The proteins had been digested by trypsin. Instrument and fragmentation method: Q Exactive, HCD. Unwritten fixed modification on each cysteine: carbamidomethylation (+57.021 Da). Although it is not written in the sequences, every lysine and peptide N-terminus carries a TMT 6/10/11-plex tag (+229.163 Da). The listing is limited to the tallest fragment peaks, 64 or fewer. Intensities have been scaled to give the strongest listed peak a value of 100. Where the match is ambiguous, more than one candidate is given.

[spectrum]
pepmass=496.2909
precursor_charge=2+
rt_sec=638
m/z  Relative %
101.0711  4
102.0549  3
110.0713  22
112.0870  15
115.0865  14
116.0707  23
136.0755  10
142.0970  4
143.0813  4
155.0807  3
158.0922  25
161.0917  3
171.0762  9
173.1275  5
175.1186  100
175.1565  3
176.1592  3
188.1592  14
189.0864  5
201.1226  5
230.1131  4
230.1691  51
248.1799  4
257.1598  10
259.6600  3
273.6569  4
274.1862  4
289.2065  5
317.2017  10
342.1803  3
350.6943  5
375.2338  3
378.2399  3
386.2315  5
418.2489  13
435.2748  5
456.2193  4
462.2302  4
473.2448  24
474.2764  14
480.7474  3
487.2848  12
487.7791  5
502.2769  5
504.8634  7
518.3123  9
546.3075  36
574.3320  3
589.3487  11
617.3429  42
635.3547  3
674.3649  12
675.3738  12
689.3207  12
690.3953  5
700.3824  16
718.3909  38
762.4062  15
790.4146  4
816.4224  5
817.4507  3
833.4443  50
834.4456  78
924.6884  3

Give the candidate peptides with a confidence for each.
STQATVR
Est. probability: 98%

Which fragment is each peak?
m/z 175.1186: y1
m/z 274.1862: y2
m/z 375.2338: y3
m/z 574.3320: y5
m/z 675.3738: y6
m/z 317.2017: b1
m/z 418.2489: b2
m/z 546.3075: b3
m/z 617.3429: b4
m/z 718.3909: b5
m/z 158.0922: y1-NH3
m/z 257.1598: y2-NH3
m/z 700.3824: b5-H2O
m/z 289.2065: a1
m/z 518.3123: a3
m/z 589.3487: a4
m/z 690.3953: a5
m/z 487.2848: precursor-H2O++
m/z 487.7791: precursor-NH3++
m/z 173.1275: internal TV-CO
m/z 201.1226: internal TV
m/z 230.1131: internal TQ
m/z 101.0711: immonium Q
m/z 112.0870: immonium R-NH3
m/z 230.1691: cleaved tag